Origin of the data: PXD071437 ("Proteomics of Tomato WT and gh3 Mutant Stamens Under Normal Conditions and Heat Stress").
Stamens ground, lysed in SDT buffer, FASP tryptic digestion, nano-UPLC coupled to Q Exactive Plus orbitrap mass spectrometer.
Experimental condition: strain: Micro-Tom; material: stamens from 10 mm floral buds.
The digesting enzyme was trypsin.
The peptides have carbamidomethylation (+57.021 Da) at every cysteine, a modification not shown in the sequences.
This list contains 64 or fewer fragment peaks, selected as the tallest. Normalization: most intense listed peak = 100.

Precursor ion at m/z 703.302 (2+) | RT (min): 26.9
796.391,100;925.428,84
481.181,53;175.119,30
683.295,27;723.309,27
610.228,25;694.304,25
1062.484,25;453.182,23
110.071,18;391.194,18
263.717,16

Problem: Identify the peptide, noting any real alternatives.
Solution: GGNDHEIYESER
Conf.: confident

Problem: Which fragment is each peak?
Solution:
ion	m/z
y1	175.119
y3	391.194
y5	683.295
y6	796.391
y7	925.428
y8	1062.484
b5	481.181
b6	610.228
b7	723.309
a5	453.182
prec-18^2	694.304
imm(H)	110.071

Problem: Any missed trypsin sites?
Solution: No.

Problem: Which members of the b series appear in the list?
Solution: b5, b6 and b7.

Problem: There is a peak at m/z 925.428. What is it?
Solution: The peak at m/z 925.428 belongs to y7, i.e. the last 7 residues (EIYESER), charge 1+.